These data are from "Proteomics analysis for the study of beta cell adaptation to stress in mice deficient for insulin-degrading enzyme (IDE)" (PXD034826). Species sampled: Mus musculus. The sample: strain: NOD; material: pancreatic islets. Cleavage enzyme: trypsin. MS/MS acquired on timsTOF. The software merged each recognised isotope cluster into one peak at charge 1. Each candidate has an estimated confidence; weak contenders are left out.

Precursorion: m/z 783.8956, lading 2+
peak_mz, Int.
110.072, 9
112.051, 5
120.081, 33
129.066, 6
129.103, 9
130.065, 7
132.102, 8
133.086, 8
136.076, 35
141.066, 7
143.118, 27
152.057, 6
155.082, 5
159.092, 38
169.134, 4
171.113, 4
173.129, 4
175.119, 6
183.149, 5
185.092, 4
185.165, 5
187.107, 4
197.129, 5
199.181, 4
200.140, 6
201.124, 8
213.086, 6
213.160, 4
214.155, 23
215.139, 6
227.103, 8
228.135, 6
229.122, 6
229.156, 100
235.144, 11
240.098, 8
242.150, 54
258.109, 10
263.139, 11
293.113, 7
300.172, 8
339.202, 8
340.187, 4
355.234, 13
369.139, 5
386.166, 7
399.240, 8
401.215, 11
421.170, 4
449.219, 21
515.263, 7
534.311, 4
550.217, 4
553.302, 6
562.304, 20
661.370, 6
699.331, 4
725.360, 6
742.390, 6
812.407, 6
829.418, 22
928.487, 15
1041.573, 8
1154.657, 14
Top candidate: YVWLVYEQEQPL
Estimated probability: 0.99
Competing matches: none
Mods: none | Formula: C76H107N15O21 | Precursor mass error: +0.0 ppm | Matched intensity: 39% | Bond coverage: 6 of 11 | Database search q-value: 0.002 | Stretches of unproven order: Y1-V2, Y6-Q10
Peak identities:
229.156 y2
159.092 imm. W
136.076 imm. Y
449.219 b3
562.304 b4
263.139 b2
235.144 a2
339.202 y3-H2O
399.240 int(VWL)
132.102 y1
386.166 int(QEQ)
661.370 b5
421.170 int(YEQ)
340.187 y3-NH3
550.217 int(YEQE)
534.311 a4